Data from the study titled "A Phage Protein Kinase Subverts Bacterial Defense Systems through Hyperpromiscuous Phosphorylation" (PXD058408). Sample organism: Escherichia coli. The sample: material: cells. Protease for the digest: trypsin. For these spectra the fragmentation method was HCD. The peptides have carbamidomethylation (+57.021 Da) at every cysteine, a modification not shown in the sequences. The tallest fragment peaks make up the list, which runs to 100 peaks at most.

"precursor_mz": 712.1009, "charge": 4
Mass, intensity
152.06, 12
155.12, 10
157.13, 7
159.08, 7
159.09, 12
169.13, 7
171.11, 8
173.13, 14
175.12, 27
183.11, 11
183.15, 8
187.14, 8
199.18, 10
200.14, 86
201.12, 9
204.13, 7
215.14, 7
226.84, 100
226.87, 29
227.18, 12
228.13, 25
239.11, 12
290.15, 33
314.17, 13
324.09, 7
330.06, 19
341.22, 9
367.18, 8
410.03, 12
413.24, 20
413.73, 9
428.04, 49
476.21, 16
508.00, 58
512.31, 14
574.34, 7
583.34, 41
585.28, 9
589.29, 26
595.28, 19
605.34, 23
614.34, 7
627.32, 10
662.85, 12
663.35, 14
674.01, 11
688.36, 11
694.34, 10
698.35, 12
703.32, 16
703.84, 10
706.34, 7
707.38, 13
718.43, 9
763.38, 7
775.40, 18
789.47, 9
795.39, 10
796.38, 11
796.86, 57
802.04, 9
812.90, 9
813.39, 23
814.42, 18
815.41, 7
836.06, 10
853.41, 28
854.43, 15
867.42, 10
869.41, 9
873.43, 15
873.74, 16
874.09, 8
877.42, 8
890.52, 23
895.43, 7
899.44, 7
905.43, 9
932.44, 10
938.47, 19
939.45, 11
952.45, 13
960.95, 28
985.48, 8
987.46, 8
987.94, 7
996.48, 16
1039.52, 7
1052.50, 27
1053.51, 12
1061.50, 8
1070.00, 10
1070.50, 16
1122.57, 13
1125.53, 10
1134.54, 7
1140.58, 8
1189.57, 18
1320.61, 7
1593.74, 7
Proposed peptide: NLITHQFAGGTIGNTMHNYSVLADDR (secure)
PTMs: none; Formula: C122H189N37O40S; Monoisotopic mass: 2844.3613 Da; Precursor mass error: +4.6 ppm; Explained intensity: 45%; Bond coverage: 21 of 25; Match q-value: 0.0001; Species: Escherichia coli; Neutral mass: 2844.374 Da; Order not fixed by the main ion series: N1-L2, H5-Q6, G13-T15
Fragment annotation:
ion	m/z
a2	200.14
y14²⁺	796.86
y2	290.15
y18²⁺	960.95
y15²⁺	853.41
y9	1052.50
y1	175.12
y5	589.29
b2	228.13
y10²⁺	595.28
y8	938.47
y10	1189.57
y7	775.40
b23³⁺	814.42
y4	476.21
b20-H2O²⁺	1070.50
y19²⁺	996.48
y24³⁺	873.43
b6	707.38
y18-NH3²⁺	952.45
b11-H2O	1122.57
int(TH)	239.11
int(LI)	227.18
y6	688.36
int(LI-CO)	199.18
y17²⁺	932.44
y20²⁺	1070.00
y21-NH3²⁺	1125.53
y22³⁺	802.04
b3	341.22
y20-NH3²⁺	1061.50
b11	1140.58
int(THQ)	367.18
int(IT-CO)	187.14
y19-H2O²⁺	987.46
int(IG)	171.11
y11	1320.61
b10	1039.52
y19-NH3²⁺	987.94
b15²⁺	763.38
int(GT)	159.08
int(IT)	215.14